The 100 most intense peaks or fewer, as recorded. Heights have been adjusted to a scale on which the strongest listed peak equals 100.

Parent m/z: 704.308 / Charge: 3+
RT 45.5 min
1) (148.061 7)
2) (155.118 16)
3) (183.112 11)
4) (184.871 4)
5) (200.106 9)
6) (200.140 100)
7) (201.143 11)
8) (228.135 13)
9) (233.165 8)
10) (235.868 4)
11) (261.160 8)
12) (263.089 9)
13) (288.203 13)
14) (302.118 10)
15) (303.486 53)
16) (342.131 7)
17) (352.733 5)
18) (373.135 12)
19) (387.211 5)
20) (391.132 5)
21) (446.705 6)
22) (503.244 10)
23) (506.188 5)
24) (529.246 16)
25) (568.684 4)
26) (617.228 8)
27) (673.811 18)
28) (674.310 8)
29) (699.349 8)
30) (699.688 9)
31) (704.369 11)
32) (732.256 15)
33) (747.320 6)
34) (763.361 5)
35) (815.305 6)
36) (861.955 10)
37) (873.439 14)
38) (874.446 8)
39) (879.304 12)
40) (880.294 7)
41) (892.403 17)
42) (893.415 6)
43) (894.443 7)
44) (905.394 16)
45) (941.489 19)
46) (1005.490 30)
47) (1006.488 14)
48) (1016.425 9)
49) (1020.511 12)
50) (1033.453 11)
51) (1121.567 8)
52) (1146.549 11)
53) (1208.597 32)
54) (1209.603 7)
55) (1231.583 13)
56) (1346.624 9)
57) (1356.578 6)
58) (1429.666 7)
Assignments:
- 148.06: y1 +E
- 263.09: y2 +D
- 879.30: y7
- 228.14: b2 +NI
- 529.25: b5 +PGM[+15.9949]
- 373.14: y3-H2O
- 815.31: y7-CH4SO
- 200.14: a2
- 302.12: PGM[+15.9949] internal
- 342.13: PED internal
- 391.13: DM[+15.9949]Q internal
- 617.23: PEDM[+15.9949]Q internal
- 732.26: PEDM[+15.9949]QD internal
- 201.14: a2+i
Ranking:
- NIPGM[+15.9949]LNPHELPEDM[+15.9949]QDE (prob. 90%)
PTMs: oxidation on M5 and oxidation on M15 | Monoisotopic mass: 2109.8983 Da | Bond coverage: 5 of 17 | Species: Drosophila melanogaster | Observed mass: 2109.902 Da | Order taken from the database: N1-I2, P3-M5, L6-L11, P12-Q16

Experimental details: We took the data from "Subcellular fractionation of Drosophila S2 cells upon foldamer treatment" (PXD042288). The sample derives from Drosophila melanogaster. Sample conditions: material: cultured cells; medium: Schneider's Drosophila medium; time: 48 h. Enzymatic digestion was performed using trypsin. Fragmentation: HCD; instrument: Q Exactive HF.